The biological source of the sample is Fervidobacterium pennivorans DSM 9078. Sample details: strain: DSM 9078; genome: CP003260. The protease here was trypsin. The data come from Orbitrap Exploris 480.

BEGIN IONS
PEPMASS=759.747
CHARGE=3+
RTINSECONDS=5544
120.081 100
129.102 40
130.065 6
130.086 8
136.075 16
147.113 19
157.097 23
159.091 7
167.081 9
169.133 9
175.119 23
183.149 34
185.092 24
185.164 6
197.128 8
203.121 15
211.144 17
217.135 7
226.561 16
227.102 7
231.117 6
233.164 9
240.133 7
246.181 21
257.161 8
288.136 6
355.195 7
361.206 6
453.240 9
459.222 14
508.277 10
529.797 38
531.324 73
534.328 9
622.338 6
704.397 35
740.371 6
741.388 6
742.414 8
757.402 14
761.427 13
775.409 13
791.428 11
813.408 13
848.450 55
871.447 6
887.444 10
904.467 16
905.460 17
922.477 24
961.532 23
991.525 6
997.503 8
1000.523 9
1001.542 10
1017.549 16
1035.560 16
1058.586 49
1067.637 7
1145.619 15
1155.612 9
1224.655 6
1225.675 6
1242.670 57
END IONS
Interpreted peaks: 147.113 [y1 +K], 246.181 [y2 +V], 361.206 [y3 +D], 508.277 [y4 +F], 704.397 [y6 +PV], 791.428 [y7 +S], 848.450 [y8 +G], 961.532 [y9 +L], 1058.586 [y10 +P], 529.797 [y10(2+)], 1145.619 [y11 +S], 1242.670 [y12 +P], 257.161 [b2 +QK], 775.409 [b7], 922.477 [b8 +F], 1035.560 [b9 +I], 129.102 [y1-H2O], 130.086 [y1-NH3], 1224.655 [y12-H2O], 240.133 [b2-NH3], 120.081 [b2-H2O(2+)], 757.402 [b7-H2O], 904.467 [b8-H2O], 1017.549 [b9-H2O], 157.097 [PS-CO internal], 167.081 [PS-H2O internal], 169.133 [PV-CO internal], 183.149 [IP-CO internal], 185.092 [PS internal], 197.128 [PV internal], 211.144 [IP internal], 355.195 [SPLG internal], 459.222 [PVFD internal]
Putative peptide: QKVNFGTFIPSPLGSPVFDVK
Conf.: 0.99
Competing matches: none
Modified residues: none
Elemental formula: C108H165N25O29
Theoretical neutral mass: 2276.2205 Da
Intensity explained: 68%
Cleavages seen: 14 of 20
From protein: Indolepyruvate oxidoreductase subunit IorA (Ferpe_0303, H9UAA1)
Location: 184-204
Organism: Fervidobacterium pennivorans
Neutral mass: 2276.219 Da
Residues the ladder does not order: Q1-K2, V3-T7, P16-V17